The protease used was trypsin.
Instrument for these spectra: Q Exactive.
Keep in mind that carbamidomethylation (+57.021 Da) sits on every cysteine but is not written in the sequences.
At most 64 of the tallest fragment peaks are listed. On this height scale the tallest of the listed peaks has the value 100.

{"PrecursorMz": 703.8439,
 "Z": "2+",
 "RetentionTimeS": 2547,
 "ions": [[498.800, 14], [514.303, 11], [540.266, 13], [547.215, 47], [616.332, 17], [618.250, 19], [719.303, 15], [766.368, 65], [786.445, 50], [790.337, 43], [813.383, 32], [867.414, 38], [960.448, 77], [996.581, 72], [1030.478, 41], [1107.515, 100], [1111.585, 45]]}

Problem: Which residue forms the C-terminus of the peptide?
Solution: Glutamate, E.

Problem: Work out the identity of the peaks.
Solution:
ion	m/z
y4	547.215
y5	618.250
y6	719.303
y7	790.337
y9	960.448
y10	1107.515

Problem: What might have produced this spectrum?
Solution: IWFGIATAHDFE, 99%

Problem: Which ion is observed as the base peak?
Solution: The peak at m/z 1107.515 belongs to y10, i.e. the last 10 residues (FGIATAHDFE), charge 1+.

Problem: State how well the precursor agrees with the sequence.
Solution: The mass error is +4.7 ppm, as the calculated m/z is 703.8406.

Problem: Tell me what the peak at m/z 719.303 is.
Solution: m/z 719.303 = y6; the last 6 residues (TAHDFE), charge 1+.